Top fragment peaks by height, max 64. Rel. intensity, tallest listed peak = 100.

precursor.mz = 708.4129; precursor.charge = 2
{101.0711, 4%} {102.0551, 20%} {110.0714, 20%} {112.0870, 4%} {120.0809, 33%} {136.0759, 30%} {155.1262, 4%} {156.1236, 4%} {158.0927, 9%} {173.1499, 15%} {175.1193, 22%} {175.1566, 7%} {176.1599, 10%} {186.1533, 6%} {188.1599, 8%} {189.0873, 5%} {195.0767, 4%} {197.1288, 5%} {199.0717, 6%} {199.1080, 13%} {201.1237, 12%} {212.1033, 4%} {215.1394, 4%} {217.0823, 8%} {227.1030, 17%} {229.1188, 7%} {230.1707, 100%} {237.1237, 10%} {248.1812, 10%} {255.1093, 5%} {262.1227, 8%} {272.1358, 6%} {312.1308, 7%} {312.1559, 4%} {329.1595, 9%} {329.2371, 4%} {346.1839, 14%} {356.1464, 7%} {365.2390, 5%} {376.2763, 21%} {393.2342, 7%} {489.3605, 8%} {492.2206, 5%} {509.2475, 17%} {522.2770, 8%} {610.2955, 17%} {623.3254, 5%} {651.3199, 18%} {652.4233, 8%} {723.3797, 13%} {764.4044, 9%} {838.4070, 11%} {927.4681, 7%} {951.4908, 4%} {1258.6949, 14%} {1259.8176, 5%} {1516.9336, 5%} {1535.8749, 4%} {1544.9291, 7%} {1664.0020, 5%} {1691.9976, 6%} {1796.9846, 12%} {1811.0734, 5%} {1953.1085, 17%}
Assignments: intact tag = 230.1707; imm. Y = 136.0759; y(1) = 376.2763; imm. E = 102.0551; b(3) = 651.3199; b(4) = 764.4044; b(2) = 522.2770; y(2) = 489.3605; y(3) = 652.4233; b(1) = 393.2342; b(5) = 927.4681; a(1) = 365.2390; a(3) = 623.3254
Matches:
1. [+229.1629]-YEEIYLK[+229.1629] (almost certain, 99%)
Formula: C62[13C]8H108N10[15N]2O18
Mass error: -0.1 ppm
Cleavages seen: 6 of 6
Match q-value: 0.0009
Species: Homo sapiens
Precursor neutral mass: 1414.811 Da
Residues whose order the peaks leave open: none

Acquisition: Sample organism: Homo sapiens. The sample: strain: iPSC line with NKX2-1 GFP and SFTPC tdTomato reporters; material: iPSC-derived alveolar epithelial type 2 cells; genotype: doxycycline-inducible KRAS G12D in AAVS1; extract: whole proteome; tmt mix: doxycycline vs vehicle. For digestion, trypsin was used. The spectra were recorded on Q Exactive HF-X. Fragments with a clear isotope pattern were recalculated as singly charged ions.